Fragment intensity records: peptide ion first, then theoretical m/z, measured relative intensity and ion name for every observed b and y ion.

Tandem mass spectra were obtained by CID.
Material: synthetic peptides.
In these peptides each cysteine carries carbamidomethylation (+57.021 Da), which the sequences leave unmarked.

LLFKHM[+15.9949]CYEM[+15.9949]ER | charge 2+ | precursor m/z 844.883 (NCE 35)
304.162 / 0.02 (y2)
374.244 / 0.12 (b3)
451.197 / 0.10 (y3)
452.170 / 0.02 (y6^2+)
502.339 / 0.14 (b4)
525.688 / 0.01 (y7^2+)
555.267 / 0.01 (b8^2+)
580.240 / 0.07 (y4)
594.218 / 0.28 (y8^2+)
639.398 / 0.03 (b5)
658.265 / 0.22 (y9^2+)
693.306 / 0.01 (b10^2+)
731.799 / 0.57 (y10^2+)
743.303 / 0.07 (y5)
757.827 / 0.03 (b11^2+)
786.433 / 0.11 (b6)
788.341 / 0.09 (y11^2+)
903.333 / 0.26 (y6)
946.464 / 0.03 (b7)
1050.369 / 0.32 (y7)
1109.527 / 0.05 (b8)
1187.428 / 1.00 (y8)
1238.570 / 0.11 (b9)
1315.523 / 0.03 (y9)
1385.605 / 0.02 (b10)
1462.591 / 0.03 (y10)
1514.648 / 0.07 (b11)
1575.675 / 0.01 (y11)

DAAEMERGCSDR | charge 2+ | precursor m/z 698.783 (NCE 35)
258.108 / 0.06 (b3)
290.146 / 0.02 (y2)
375.669 / 0.12 (y6^2+)
377.178 / 0.02 (y3)
387.151 / 0.12 (b4)
402.171 / 0.03 (b7^2+)
440.191 / 0.08 (y7^2+)
505.711 / 0.15 (y8^2+)
518.192 / 0.03 (b5)
537.209 / 0.01 (y4)
554.213 / 0.01 (b10^2+)
570.232 / 0.16 (y9^2+)
594.230 / 0.10 (y5)
605.751 / 0.16 (y10^2+)
611.727 / 0.07 (b11^2+)
641.269 / 1.00 (y11^2+)
750.331 / 0.02 (y6)
803.335 / 0.06 (b7)
860.357 / 0.04 (b8)
879.374 / 0.01 (y7)
1010.414 / 0.19 (y8)
1020.387 / 0.03 (b9)
1107.419 / 0.07 (b10)
1139.457 / 0.02 (y9)
1222.446 / 0.30 (b11)

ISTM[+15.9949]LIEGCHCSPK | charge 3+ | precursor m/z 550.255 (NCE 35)
166.102 / 0.01 (y3^2+)
201.123 / 0.06 (b2)
244.166 / 0.02 (y2)
246.118 / 0.79 (y4^2+)
302.171 / 0.01 (b3)
314.647 / 0.01 (y5^2+)
331.198 / 0.01 (y3)
394.663 / 0.01 (y6^2+)
423.173 / 0.15 (y7^2+)
449.206 / 0.04 (b4)
487.695 / 0.09 (y8^2+)
491.228 / 0.03 (y4)
544.237 / 0.26 (y9^2+)
562.291 / 0.02 (b5)
579.768 / 0.04 (b10^2+)
600.779 / 0.18 (y10^2+)
628.287 / 0.04 (y5)
674.296 / 0.23 (y11^2+)
675.375 / 0.04 (b6)
703.299 / 0.02 (b12^2+)
724.820 / 1.00 (y12^2+)
768.336 / 0.93 (y13^2+)
788.318 / 0.01 (y6)
804.417 / 0.02 (b7)
845.339 / 0.04 (y7)
861.439 / 0.01 (b8)
974.382 / 0.03 (y8)
1021.469 / 0.01 (b9)
1087.466 / 0.01 (y9)

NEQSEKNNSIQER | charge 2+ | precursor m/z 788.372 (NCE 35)
244.093 / 0.06 (b2)
304.162 / 0.06 (y2)
372.151 / 0.15 (b3)
415.686 / 0.01 (b7^2+)
432.220 / 0.22 (y3)
459.183 / 0.08 (b4)
494.762 / 0.08 (y8^2+)
516.223 / 0.01 (b9^2+)
545.304 / 0.14 (y4)
559.283 / 0.02 (y9^2+)
588.226 / 0.12 (b5)
602.799 / 0.08 (y10^2+)
632.336 / 0.37 (y5)
636.794 / 0.03 (b11^2+)
666.829 / 0.45 (y11^2+)
701.316 / 0.04 (b12^2+)
716.321 / 0.10 (b6)
731.350 / 0.39 (y12^2+)
746.379 / 0.46 (y6)
830.364 / 0.14 (b7)
860.422 / 1.00 (y7)
944.407 / 0.10 (b8)
988.517 / 0.67 (y8)
1031.439 / 0.03 (b9)
1117.560 / 0.31 (y9)
1144.523 / 0.09 (b10)
1204.592 / 0.51 (y10)
1272.582 / 0.05 (b11)
1332.650 / 0.09 (y11)
1401.624 / 0.08 (b12)
1461.693 / 0.01 (y12)

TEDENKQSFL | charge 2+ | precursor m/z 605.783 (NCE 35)
231.098 / 0.28 (b2)
279.170 / 0.40 (y2)
346.124 / 0.26 (b3)
359.156 / 0.05 (b6^2+)
366.202 / 0.11 (y3)
368.703 / 0.01 (y6^2+)
423.185 / 0.03 (b7^2+)
433.224 / 0.01 (y7^2+)
466.701 / 0.14 (b8^2+)
475.167 / 0.32 (b4)
494.261 / 0.20 (y4)
540.236 / 0.90 (b9^2+)
555.259 / 0.02 (y9^2+)
589.210 / 0.22 (b5)
622.356 / 0.17 (y5)
717.305 / 0.39 (b6)
736.399 / 0.26 (y6)
845.364 / 0.40 (b7)
865.441 / 0.20 (y7)
932.396 / 0.76 (b8)
980.468 / 1.00 (y8)
1079.464 / 0.28 (b9)
1109.511 / 0.01 (y9)

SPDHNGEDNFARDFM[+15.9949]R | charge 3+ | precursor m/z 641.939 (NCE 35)
185.092 / 0.01 (b2)
219.093 / 0.01 (b4^2+)
235.115 / 0.02 (y3^2+)
276.114 / 0.01 (b5^2+)
300.119 / 0.08 (b3)
322.154 / 0.01 (y2)
369.146 / 0.03 (b7^2+)
370.679 / 0.02 (y5^2+)
406.198 / 0.05 (y6^2+)
426.660 / 0.01 (b8^2+)
437.178 / 0.07 (b4)
469.223 / 0.25 (y3)
479.732 / 0.03 (y7^2+)
483.681 / 0.01 (b9^2+)
536.753 / 0.93 (y8^2+)
551.221 / 0.14 (b5)
557.215 / 0.03 (b10^2+)
584.250 / 0.15 (y4)
594.267 / 0.23 (y9^2+)
608.242 / 0.10 (b6)
658.788 / 0.03 (y10^2+)
670.784 / 0.03 (b12^2+)
687.299 / 0.58 (y11^2+)
728.298 / 0.27 (b13^2+)
737.285 / 0.10 (b7)
740.351 / 0.01 (y5)
744.320 / 1.00 (y12^2+)
801.832 / 0.04 (b14^2+)
811.388 / 0.12 (y6)
812.850 / 0.92 (y13^2+)
852.312 / 0.42 (b8)
870.363 / 0.51 (y14^2+)
875.350 / 0.18 (b15^2+)
918.890 / 0.03 (y15^2+)
958.456 / 0.01 (y7)
966.355 / 0.02 (b9)
1072.499 / 0.01 (y8)
1113.423 / 0.01 (b10)
1184.460 / 0.01 (b11)

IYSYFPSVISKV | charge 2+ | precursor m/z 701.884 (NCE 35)
246.181 / 0.04 (y2)
277.155 / 0.25 (b2)
333.213 / 0.14 (y3)
364.187 / 0.13 (b3)
365.229 / 0.01 (y7^2+)
438.763 / 0.02 (y8^2+)
446.297 / 0.20 (y4)
520.295 / 0.03 (y9^2+)
527.250 / 0.06 (b4)
545.366 / 0.07 (y5)
563.811 / 0.03 (y10^2+)
632.398 / 0.04 (y6)
645.342 / 0.19 (y11^2+)
674.318 / 0.53 (b5)
729.451 / 0.91 (y7)
771.371 / 0.04 (b6)
858.403 / 0.03 (b7)
876.519 / 0.50 (y8)
957.472 / 0.10 (b8)
1039.582 / 0.20 (y9)
1070.556 / 0.15 (b9)
1126.614 / 1.00 (y10)
1157.588 / 0.06 (b10)
1285.683 / 0.01 (b11)
1289.678 / 0.04 (y11)

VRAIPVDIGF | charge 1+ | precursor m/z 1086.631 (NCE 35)
327.214 / 0.01 (b3)
336.192 / 0.01 (y3)
440.298 / 0.03 (b4)
451.219 / 0.01 (y4)
537.351 / 0.01 (b5)
550.287 / 0.01 (y5)
636.419 / 0.02 (b6)
647.340 / 0.05 (y6)
751.446 / 1.00 (b7)
760.424 / 0.01 (y7)
831.461 / 0.01 (y8)
864.530 / 0.03 (b8)
921.552 / 0.06 (b9)
987.562 / 0.01 (y9)

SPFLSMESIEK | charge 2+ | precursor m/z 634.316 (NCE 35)
185.092 / 0.02 (b2)
276.155 / 0.02 (y2)
303.161 / 0.01 (y5^2+)
332.160 / 0.22 (b3)
389.239 / 0.04 (y3)
412.197 / 0.01 (y7^2+)
445.245 / 0.19 (b4)
468.739 / 0.01 (y8^2+)
476.271 / 0.11 (y4)
532.277 / 0.07 (b5)
542.273 / 0.16 (y9^2+)
590.800 / 0.22 (y10^2+)
663.317 / 0.02 (b6)
736.355 / 0.21 (y6)
792.360 / 0.06 (b7)
823.387 / 1.00 (y7)
879.392 / 0.01 (b8)
936.471 / 0.31 (y8)
992.476 / 0.02 (b9)
1083.539 / 0.19 (y9)
1121.518 / 0.06 (b10)
1180.592 / 0.01 (y10)

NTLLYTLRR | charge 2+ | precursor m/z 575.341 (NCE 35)
175.119 / 0.36 (y1)
216.098 / 0.36 (b2)
273.180 / 0.01 (y4^2+)
329.182 / 0.45 (b3)
331.220 / 0.05 (y2)
354.711 / 0.09 (y5^2+)
411.253 / 0.18 (y6^2+)
442.266 / 0.15 (b4)
444.304 / 0.09 (y3)
467.795 / 0.40 (y7^2+)
488.285 / 0.01 (b8^2+)
518.319 / 0.15 (y8^2+)
545.352 / 0.35 (y4)
605.329 / 0.03 (b5)
706.377 / 0.02 (b6)
708.415 / 0.46 (y5)
819.461 / 0.01 (b7)
821.499 / 0.27 (y6)
934.583 / 0.08 (y7)
975.562 / 1.00 (b8)
1035.631 / 0.01 (y8)